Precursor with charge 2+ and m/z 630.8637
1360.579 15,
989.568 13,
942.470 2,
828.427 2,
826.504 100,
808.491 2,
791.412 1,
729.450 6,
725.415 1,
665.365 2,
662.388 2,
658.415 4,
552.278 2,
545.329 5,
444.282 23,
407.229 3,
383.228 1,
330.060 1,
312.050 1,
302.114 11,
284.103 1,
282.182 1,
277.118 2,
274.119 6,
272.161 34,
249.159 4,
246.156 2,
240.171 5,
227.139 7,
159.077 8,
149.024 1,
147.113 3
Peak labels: 147.11 = y1 +K | 444.28 = y4 +PSI | 545.33 = y5 +T | 658.42 = y6 +L | 729.45 = y7 +A | 826.50 = y8 +P | 989.57 = y9 +Y | 159.08 = b2 +SA | 272.16 = b3 +L | 808.49 = y8-H2O | 282.18 = int. PAL | 383.23 = int. PALT
Likeliest peptide: SALYPALTPSIK (confidence 0.99)
PTMs: none
Molecular formula: C59H97N13O17
Explained intensity: 73%
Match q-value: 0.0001
Observed mass: 1259.713 Da
Residues whose order the peaks leave open: S1-A2, P9-I11

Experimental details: The sample is from Mus musculus. The sample: material: RNA pull-down eluate from differentiated neuronal cell lysate; extract: desthiobiotinylated RNA affinity purification. Proteolytic enzyme: trypsin. Instrument = Q Exactive HF. Processing: isotope clusters collapsed and converted to charge 1; other peaks left as measured.